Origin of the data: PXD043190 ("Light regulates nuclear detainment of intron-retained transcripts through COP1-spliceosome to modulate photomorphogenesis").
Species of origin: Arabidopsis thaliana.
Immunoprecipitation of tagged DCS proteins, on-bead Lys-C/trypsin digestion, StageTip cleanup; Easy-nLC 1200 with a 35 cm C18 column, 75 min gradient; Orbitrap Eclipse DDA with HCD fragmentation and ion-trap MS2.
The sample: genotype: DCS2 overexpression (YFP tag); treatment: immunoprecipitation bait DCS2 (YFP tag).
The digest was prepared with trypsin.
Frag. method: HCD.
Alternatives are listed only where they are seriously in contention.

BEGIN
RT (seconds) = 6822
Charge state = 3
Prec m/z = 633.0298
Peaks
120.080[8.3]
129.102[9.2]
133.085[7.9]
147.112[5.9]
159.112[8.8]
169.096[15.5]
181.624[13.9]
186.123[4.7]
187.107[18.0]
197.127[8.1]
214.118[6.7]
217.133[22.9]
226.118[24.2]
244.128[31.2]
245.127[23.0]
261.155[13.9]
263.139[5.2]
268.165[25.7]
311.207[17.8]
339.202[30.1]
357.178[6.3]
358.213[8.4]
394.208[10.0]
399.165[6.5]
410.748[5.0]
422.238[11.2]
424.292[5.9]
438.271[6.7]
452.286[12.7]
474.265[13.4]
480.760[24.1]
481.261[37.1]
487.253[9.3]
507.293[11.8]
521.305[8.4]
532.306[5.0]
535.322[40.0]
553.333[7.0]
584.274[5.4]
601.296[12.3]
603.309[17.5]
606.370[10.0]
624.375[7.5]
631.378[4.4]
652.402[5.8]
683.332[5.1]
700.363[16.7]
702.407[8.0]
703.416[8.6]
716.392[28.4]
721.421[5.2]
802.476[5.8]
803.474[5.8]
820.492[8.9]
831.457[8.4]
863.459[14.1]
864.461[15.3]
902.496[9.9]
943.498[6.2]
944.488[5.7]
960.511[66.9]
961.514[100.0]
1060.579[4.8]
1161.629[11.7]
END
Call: VSVPAGLLTVPFLENVNK
Probability correct: 99%
Monoisotopic mass: 1896.0720 Da
Precursor error: -2.4 ppm
Share of listed intensity explained: 49%
Cleavages seen: 9 of 17
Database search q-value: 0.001
Protein: Cytochrome b6-f complex subunit 4 (petD, P56774)
Termini: one end was not made by the enzyme
Peak annotations:
120.080	imm F
129.102	y1-H2O
147.112	y1
159.112	a2
169.096	b2-H2O
187.107	b2
226.118	int PAG
244.128	y2-NH3
261.155	y2
268.165	b3-H2O
339.202	int PAGL
357.178	int LEN
358.213	int PFL
452.286	int PAGLL
474.265	y4
480.760	y8²⁺
487.253	int PFLE
553.333	int PAGLLT
601.296	int PFLEN
603.309	y5
624.375	b7
700.363	int PFLENV
716.392	y6
820.492	b9-H2O
863.459	y7
864.461	y7+i
960.511	y8